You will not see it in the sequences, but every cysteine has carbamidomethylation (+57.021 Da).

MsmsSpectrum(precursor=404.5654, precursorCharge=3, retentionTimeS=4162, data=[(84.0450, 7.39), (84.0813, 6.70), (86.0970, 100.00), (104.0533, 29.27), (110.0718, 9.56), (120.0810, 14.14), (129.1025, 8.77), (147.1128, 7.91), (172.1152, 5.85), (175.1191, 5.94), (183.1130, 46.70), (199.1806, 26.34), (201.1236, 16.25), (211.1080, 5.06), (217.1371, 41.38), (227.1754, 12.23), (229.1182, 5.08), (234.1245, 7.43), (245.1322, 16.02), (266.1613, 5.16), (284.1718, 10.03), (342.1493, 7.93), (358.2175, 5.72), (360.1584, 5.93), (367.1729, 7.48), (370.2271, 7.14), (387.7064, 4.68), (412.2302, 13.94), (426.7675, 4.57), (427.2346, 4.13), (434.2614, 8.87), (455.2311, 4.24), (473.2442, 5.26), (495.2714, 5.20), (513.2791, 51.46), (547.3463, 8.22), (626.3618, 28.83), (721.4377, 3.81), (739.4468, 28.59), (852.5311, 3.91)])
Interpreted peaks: 147.11 [y1], 284.17 [y2], 412.23 [y4], 513.28 [y5], 626.36 [y6], 739.45 [y7], 370.23 [y7^2], 852.53 [y8], 426.77 [y8^2], 229.12 [b2], 360.16 [b3], 473.24 [b4], 129.10 [y1-18], 266.16 [y2-18], 495.27 [y5-18], 721.44 [y7-18], 211.11 [b2-18], 342.15 [b3-18], 455.23 [b4-18], 201.12 [a2], 199.18 [int(IL-28)], 217.14 [int(MI-28)], 227.18 [int(IL)], 245.13 [int(MI)], 358.22 [int(MIL)], 367.17 [int(TGAH)], 84.05 [imm E-18], 84.08 [imm K-17], 86.10 [imm L/I], 104.05 [imm M], 110.07 [imm H]
Peptide call: EVMILITGAHK
Confidence: 99%
PTMs: none | Calculated mass: 1210.6744 Da | Precursor error: -0.0 ppm | Matched intensity: 82% | Bond coverage: 8 of 10 | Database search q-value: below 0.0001

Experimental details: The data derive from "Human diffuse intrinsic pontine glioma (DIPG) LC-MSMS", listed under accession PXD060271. The origin of the sample is Homo sapiens. Whole cell lysates pulled down with anti-Flag affinity gel; eluates run on SDS-PAGE, Coomassie-stained, all bands excised and in-gel digested; LC-MS/MS on Q Exactive HF; proteins searched against human UniProt at 1% FDR. The proteins had been digested by trypsin. Acquisition: HCD on Q Exactive HF.